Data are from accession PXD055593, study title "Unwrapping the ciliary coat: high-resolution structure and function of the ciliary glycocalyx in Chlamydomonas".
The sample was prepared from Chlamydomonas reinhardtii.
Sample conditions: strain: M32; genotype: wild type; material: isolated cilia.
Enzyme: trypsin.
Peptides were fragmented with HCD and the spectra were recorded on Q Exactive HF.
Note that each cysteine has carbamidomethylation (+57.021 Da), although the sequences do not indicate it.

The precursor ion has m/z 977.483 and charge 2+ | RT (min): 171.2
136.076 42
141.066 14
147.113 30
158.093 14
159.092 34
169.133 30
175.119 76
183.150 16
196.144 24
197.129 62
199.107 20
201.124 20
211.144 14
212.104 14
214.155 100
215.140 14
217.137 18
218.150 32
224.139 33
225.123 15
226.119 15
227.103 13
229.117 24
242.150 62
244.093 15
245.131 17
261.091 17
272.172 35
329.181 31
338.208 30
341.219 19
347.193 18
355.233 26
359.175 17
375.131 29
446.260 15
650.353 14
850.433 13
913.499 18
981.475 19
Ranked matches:
1. QLIMENMLMAEGFVEAK, 99%
Modifications: none
Elemental formula: C85H140N20O26S3
Calculated mass: 1952.9410 Da
Matched intensity: 56%
Backbone bonds with an ion: 9 of 16
Precursor neutral mass: 1952.951 Da
Fragment assignments:
* 214.155 = a2
* 242.150 = b2
* 224.139 = b2-18
* 218.150 = y2
* 329.181 = y3-18
* 338.208 = b3-17
* 147.113 = y1
* 375.131 = internal-MEN
* 355.233 = b3
* 229.117 = internal-VE
* 201.124 = y2-17
* 981.475 = y9
* 217.137 = internal-IM-28
* 347.193 = y3
* 245.131 = internal-IM
* 359.175 = internal-NML
* 261.091 = internal-ME
* 244.093 = internal-EN
* 225.123 = b2-17
* 446.260 = y4
* 650.353 = y6
* 850.433 = y8